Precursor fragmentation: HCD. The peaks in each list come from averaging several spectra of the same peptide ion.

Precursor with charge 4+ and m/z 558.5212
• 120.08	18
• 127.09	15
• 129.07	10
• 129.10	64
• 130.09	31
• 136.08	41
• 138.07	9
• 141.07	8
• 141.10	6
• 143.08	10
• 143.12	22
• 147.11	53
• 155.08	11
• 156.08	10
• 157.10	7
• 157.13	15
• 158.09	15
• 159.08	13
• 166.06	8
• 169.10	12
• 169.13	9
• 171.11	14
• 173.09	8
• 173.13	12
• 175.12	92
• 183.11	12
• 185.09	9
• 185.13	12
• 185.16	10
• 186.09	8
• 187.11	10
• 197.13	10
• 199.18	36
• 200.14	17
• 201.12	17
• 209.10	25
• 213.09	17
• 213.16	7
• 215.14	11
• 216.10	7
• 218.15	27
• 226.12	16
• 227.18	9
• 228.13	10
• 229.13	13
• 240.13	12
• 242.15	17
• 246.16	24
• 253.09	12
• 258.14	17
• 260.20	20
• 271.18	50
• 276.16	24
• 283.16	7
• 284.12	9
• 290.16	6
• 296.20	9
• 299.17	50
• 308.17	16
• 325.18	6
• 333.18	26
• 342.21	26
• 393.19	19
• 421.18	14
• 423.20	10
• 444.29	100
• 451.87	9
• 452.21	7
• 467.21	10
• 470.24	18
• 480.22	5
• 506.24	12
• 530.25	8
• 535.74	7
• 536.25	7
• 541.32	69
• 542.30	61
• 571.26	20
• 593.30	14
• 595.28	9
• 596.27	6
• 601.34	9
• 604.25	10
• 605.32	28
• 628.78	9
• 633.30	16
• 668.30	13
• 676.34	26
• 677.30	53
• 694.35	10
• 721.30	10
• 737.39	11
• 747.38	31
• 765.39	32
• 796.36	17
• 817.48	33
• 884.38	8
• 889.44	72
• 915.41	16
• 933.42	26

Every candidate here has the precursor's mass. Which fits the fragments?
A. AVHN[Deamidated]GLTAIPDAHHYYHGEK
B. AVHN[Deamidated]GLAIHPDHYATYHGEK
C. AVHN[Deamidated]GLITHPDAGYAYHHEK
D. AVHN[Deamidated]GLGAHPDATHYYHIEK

AVHN[Deamidated]GLTAIPDAHHYYHGEK, candidate A. b and y ions that find a matching peak: 20 for A, 10 for B, 7 for C and 9 for D.

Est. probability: 0.99
Fragment matches: y1-H2O 129.10, y1-NH3 130.09, immonium Y 136.08, a2 143.12, y1 147.11, b2 171.11, y2-H2O 258.14, y2 276.16, internal PDA 284.12, b3-H2O 290.16, b3 308.17, y3 333.18, internal PDAH 421.18, b4 423.20, y11^3 451.87, y11^3 iso1 452.21, y7^2 467.21, y4 470.24, b5 480.22, y8^2 535.74, y8^2 iso1 536.25, y9^2 571.26, b6 593.30, y10^2 628.78, y5 633.30, y11-H2O^2 668.30, b7-H2O 676.34, y11^2 677.30, b7 694.35, internal PDAHHY 721.30, a8 737.39, b8-H2O 747.38, b8 765.39, y6 796.36, y7-H2O 915.41, y7 933.42